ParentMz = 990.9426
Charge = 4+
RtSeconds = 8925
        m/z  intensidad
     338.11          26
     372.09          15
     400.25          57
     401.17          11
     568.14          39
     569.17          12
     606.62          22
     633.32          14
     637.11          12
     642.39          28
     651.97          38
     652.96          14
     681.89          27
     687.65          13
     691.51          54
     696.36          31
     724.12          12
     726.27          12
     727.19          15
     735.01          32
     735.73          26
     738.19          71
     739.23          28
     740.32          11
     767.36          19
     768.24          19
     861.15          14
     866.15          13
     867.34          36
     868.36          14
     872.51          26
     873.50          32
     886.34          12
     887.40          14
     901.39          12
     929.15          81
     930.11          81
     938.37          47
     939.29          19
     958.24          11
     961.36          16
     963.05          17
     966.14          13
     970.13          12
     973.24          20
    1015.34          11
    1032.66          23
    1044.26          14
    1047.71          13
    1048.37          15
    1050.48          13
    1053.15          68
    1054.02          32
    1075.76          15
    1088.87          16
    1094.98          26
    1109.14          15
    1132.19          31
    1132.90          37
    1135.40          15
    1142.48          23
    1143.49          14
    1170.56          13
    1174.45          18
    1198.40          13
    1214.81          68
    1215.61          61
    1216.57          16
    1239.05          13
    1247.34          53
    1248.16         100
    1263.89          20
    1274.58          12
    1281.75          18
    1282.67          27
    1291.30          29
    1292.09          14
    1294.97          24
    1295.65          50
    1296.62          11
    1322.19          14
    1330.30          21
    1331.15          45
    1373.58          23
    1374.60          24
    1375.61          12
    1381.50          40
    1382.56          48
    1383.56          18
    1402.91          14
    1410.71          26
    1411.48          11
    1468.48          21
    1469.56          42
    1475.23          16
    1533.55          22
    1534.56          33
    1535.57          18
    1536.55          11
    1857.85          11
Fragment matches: 338.11 -> y2+; 568.14 -> y4+; 738.19 -> y6+; 867.34 -> y7+; 938.37 -> y8+; 1381.50 -> y12+; 691.51 -> y12++; 1468.48 -> y13+; 735.01 -> y13++; 966.14 -> y17++; 1053.15 -> y19++; 1214.81 -> y22++; 1294.97 -> y23++; 400.25 -> b2+; 726.27 -> b5+; 886.34 -> b6+; 1142.48 -> b8+; 1373.58 -> b10+; 1533.55 -> b11+; 1247.34 -> b20++; 1382.56 -> b23++; 1050.48 -> b17-H2O++; 1281.75 -> b21-H2O++; 1330.30 -> y24++ or b22-H2O++; 401.17 -> b2+ isotope; 569.17 -> y4+ isotope; 739.23 -> y6+ isotope; 939.29 -> y8+ isotope; 1143.49 -> b8+ isotope
Potential peptides:
- (tmt)-GLPNDC(cam)QQC(cam)AC(cam)PLISSSNNFSPSC(cam)VAEGLDDYR, probability 0.99
Modified residues: a TMT 6/10/11-plex tag on the N-terminus, carbamidomethylation on C6, carbamidomethylation on C9, carbamidomethylation on C11 and carbamidomethylation on C24
Precursor mass error: +0.7 ppm
Matched intensity: 36%
Bonds covered: 16 of 32
Observed mass: 3959.741 Da
Residues whose order the peaks leave open: G1-L2, P3-D5, C9-A10, P12-I14, S17-F20, P22-S23, C24-V25, G28-L29, Y32-R33

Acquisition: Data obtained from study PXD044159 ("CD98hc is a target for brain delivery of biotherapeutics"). The sample under study is from Homo sapiens. The proteins had been digested by trypsin. Precursors were fragmented using CID; instrument: Orbitrap Fusion. The fragment scans are low resolution (about ±0.5 m/z).